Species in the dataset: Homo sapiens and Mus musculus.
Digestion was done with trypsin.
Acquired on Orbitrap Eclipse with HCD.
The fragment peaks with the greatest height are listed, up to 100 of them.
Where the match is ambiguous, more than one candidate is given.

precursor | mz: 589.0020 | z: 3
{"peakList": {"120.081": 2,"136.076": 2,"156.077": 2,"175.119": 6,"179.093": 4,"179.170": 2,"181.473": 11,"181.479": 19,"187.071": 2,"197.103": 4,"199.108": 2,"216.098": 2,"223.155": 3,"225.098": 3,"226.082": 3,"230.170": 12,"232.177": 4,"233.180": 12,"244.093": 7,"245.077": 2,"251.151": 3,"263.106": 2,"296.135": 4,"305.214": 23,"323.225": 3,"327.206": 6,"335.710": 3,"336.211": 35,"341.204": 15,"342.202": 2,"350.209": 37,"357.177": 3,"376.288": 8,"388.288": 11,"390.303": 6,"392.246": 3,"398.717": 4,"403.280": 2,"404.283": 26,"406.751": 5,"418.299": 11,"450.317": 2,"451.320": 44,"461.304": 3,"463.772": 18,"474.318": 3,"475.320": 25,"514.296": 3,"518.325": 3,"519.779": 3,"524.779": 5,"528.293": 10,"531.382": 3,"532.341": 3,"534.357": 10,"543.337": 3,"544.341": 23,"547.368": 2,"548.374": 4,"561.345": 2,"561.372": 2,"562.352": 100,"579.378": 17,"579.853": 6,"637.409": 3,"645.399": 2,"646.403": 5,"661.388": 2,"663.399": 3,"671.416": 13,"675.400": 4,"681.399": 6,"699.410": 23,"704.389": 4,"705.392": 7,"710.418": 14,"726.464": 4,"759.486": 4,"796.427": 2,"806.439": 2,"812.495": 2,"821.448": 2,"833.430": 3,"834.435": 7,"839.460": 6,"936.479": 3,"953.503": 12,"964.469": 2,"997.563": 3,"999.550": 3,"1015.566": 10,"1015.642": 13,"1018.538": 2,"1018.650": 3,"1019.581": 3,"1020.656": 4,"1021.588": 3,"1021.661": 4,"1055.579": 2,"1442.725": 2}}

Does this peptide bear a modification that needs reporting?
Yes, it is modified: a TMTpro tag on the N-terminus and a TMTpro tag on K10.

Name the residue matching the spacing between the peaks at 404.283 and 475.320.
The spacing of 71.037 matches alanine (A), whose residue mass is 71.037.

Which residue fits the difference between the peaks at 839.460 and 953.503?
Spacing 114.043 -> asparagine (N), residue mass 114.043.

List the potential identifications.
(tmtpro)-VASHINEMQK(tmtpro) (confidence 0.99)

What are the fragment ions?
ion	m/z
b_3	562.352
y_1	451.320
b_4^2	350.209
b_1	404.283
b_2	475.320
b_3-H2O	544.341
b_4	699.410
cleaved tag	305.214
b_6^2	463.772
y_2	579.378
b_4-H2O^2	341.204
y_3	710.418
a_4	671.416
y_5	953.503
b_7^2	528.293
a_3	534.357
a_1	376.288
int(NE)	244.093
b_4-H2O	681.399
y_4	839.460
b_5^2	406.751
int(SH-CO)	197.103
int(ASH)	296.135
int(NE-H2O)	226.082
int(SH)	225.098
b_7-NH3^2	519.779
int(INE)	357.177
int(HI-CO)	223.155
y_5-NH3	936.479
int(HI)	251.151
b_7	1055.579
y_4-H2O	821.448
int(NE-CO)	216.098
b_5	812.495

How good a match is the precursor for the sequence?
The error is -0.4 ppm relative to the theoretical m/z of 589.0023.

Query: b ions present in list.
b1, b2, b3, b4, b5, b6 and b7.

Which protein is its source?
Rho guanine nucleotide exchange factor TIAM1 (TIAM1, Q13009, Homo sapiens), residues 1227 to 1236; number of other genes with the same peptide: 3.